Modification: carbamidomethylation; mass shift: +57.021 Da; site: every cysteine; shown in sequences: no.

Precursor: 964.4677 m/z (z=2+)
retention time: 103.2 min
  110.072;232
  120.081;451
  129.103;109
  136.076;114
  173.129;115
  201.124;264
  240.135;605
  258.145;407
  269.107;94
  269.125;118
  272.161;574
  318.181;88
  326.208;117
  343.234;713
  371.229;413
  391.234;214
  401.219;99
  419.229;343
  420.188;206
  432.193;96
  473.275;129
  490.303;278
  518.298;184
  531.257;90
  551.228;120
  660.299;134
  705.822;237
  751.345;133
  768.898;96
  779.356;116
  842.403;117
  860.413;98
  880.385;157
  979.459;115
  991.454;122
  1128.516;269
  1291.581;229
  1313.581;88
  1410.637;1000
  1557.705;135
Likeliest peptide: VTGLFPGNYVESIMHYT [99%]
Modified residues: none
Chemical formula: C89H130N20O26S
Theoretical neutral mass: 1926.9186 Da
Precursor error: +1.2 ppm
Explained intensity: 82%
Taxon: Homo sapiens
Measured neutral mass: 1926.921 Da
Residues the ladder does not order: V1-T2, G7-Y9, S12-I13, H15-T17
Peaks accounted for: 1410.637: y12, 343.234: a4, 240.135: b3-H2O, 272.161: internal TGL, 120.081: imm F, 371.229: b4, 258.145: b3, 419.229: internal TGLF, 490.303: a5, 201.124: b2, 705.822: y12^2, 110.072: imm H, 420.188: y3, 518.298: b5, 880.385: y7, 1557.705: y13, 660.299: internal PGNYVE, 751.345: y6, 551.228: y4, 269.125: internal PGN, 779.356: y13^2, 979.459: y8, 173.129: a2, 136.076: imm Y, 269.107: internal MH, 531.257: internal PGNYV, 318.181: internal GLF, 1313.581: y11

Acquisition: The analysed material came from Homo sapiens. Fragmentation method: HCD.